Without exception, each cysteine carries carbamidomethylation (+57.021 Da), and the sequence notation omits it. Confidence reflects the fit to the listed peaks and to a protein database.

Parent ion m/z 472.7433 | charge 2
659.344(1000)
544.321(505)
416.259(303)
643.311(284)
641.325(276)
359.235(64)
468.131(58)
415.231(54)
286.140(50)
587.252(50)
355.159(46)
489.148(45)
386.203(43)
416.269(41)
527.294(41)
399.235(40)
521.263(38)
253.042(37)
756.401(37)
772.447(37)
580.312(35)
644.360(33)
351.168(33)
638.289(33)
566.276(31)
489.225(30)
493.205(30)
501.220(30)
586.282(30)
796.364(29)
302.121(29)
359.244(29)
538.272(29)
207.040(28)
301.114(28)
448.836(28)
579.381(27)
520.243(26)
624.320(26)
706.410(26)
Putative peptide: no peptide assigned
Measured neutral mass: 943.472 Da

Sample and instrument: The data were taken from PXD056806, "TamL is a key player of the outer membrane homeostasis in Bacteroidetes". The sample was taken from Flavobacterium johnsoniae. Experimental condition: medium: CYE medium. Protein cleavage by trypsin. Measurements were performed with timsTOF Pro as the instrument.